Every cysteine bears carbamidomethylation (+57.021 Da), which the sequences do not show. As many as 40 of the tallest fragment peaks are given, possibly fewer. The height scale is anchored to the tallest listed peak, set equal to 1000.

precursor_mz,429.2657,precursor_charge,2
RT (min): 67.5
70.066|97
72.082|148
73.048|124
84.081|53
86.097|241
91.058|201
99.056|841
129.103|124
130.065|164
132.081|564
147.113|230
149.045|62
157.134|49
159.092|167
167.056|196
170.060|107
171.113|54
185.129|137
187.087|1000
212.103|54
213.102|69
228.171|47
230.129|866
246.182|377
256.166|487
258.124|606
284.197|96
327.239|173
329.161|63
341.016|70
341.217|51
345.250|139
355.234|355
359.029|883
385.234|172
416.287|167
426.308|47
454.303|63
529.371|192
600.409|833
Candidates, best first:
1) AWALAVVK: secure, 99%
Calculated mass: 856.5171 Da; Precursor mass error: -0.3 ppm; Cleavages seen: 6 of 7; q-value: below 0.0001; Protein: Aminopyrimidine aminohydrolase (Pden_0035, A1AY08); Protein's organism: Paracoccus denitrificans
Assigned peaks: 72.08 [V immonium] | 84.08 [K-17 immonium] | 86.10 [L/I immonium] | 129.10 [y1-18] | 147.11 [y1] | 157.13 [int(AL-28)] | 159.09 [W immonium] | 171.11 [int(AV)] | 185.13 [int(AL)] | 228.17 [y2-18] | 230.13 [a2] | 246.18 [y2] | 256.17 [int(ALA)] | 258.12 [b2] | 284.20 [int(LAV)] | 327.24 [y3-18] | 329.16 [b3] | 345.25 [y3] | 355.23 [int(ALAV)] | 385.23 [y7-17^2] | 416.29 [y4] | 529.37 [y5] | 600.41 [y6]

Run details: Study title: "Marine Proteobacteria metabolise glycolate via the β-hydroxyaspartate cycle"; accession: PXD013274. Source organism: Paracoccus denitrificans PD1222. Recorded for this sample: strain: PD1222; material: cells; time: mid-exponential phase; extract: SDS lysate, tryptic peptides (SP3). The digesting enzyme was trypsin. Instrument of acquisition: Q Exactive.